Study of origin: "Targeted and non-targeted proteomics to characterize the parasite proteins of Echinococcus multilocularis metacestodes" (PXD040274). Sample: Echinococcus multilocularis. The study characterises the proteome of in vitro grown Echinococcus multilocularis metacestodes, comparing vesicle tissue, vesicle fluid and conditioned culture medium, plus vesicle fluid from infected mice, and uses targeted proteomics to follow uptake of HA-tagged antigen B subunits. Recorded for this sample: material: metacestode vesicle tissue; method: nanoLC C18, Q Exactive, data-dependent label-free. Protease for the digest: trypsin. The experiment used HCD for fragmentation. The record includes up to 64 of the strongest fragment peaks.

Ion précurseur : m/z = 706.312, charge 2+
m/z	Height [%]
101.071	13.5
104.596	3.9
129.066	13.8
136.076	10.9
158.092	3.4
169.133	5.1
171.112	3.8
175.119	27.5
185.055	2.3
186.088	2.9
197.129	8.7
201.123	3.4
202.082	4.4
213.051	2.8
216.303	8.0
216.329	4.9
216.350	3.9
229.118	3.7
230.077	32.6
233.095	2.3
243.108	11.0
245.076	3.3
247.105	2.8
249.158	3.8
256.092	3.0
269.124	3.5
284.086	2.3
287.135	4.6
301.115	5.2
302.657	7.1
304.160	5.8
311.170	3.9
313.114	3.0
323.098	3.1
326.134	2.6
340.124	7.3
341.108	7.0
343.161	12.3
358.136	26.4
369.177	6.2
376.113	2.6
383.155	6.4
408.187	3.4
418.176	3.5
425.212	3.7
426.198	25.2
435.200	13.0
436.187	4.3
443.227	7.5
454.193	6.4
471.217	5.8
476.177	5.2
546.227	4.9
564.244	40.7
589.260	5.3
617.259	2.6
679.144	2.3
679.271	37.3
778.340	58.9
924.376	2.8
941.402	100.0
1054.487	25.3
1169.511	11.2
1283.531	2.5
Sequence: GANDLYVDEMER (99%)
Modifications: none; Molecular formula: C58H90N16O23S; Monoisotopic mass: 1410.6085 Da; Bonds covered: 10 of 11; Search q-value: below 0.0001; Taxon: Echinococcus multilocularis; Measured neutral mass: 1410.609 Da; Residues the ladder does not order: G1-A2
What each peak is: 101.071 = a2, 129.066 = b2, 136.076 = immonium Y, 158.092 = y1-NH3, 175.119 = y1, 186.088 = AN internal, 201.123 = DL-CO internal, 202.082 = ND-CO internal, 229.118 = DL internal, 230.077 = ND internal, 243.108 = b3, 245.076 = DE internal, 287.135 = y2-NH3, 301.115 = AND internal, 304.160 = y2, 340.124 = b4-H2O, 341.108 = b4-NH3, 343.161 = NDL internal, 358.136 = b4, 418.176 = y3-NH3, 435.200 = y3, 443.227 = a5, 454.193 = b5-NH3, 471.217 = b5, 564.244 = y4, 617.259 = b6-NH3, 679.271 = y5, 778.340 = y6, 924.376 = y7-NH3, 941.402 = y7, 1054.487 = y8, 1169.511 = y9